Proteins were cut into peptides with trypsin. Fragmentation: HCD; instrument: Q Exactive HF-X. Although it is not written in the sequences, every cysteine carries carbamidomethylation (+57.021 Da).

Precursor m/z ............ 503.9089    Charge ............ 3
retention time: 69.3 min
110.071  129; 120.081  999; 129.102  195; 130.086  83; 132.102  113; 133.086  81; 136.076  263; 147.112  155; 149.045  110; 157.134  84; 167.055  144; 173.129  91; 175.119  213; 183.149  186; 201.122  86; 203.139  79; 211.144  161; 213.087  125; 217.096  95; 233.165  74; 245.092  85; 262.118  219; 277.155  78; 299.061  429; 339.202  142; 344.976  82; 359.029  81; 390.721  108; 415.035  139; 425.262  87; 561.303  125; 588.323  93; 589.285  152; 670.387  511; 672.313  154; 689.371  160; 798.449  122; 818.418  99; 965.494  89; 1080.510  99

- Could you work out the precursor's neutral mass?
  Multiplying (m/z − 1.00728) by 3 gives a neutral mass of 1508.705 Da.

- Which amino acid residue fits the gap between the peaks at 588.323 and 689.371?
  The separation is 101.048, consistent with threonine (T) at residue mass 101.048.

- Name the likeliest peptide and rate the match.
  FNAPDFETYLHR
Estimated probability: 0.99

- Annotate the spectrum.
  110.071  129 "Imm-H"; 120.081  999 "Imm-F"; 129.102  195 "?"; 130.086  83 "?"; 132.102  113 "?"; 133.086  81 "?"; 136.076  263 "Imm-Y"; 147.112  155 "?"; 149.045  110 "?"; 157.134  84 "?"; 167.055  144 "?"; 173.129  91 "?"; 175.119  213 "y1"; 183.149  186 "?"; 201.122  86 "?"; 203.139  79 "?"; 211.144  161 "?"; 213.087  125 "int(PD)"; 217.096  95 "?"; 233.165  74 "?"; 245.092  85 "b2-NH3"; 262.118  219 "b2"; 277.155  78 "int(YL)"; 299.061  429 "?"; 339.202  142 "?"; 344.976  82 "?"; 359.029  81 "?"; 390.721  108 "?"; 415.035  139 "?"; 425.262  87 "y3"; 561.303  125 "?"; 588.323  93 "y4"; 589.285  152 "y9++"; 670.387  511 "?"; 672.313  154 "?"; 689.371  160 "y5"; 798.449  122 "?"; 818.418  99 "y6"; 965.494  89 "?"; 1080.510  99 "y8"

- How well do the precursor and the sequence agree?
  Since the calculated m/z is 503.9089, the error works out to 0.0 ppm.

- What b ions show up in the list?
  b2.

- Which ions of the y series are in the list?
  y1, y3, y4, y5, y6, y8 and y9.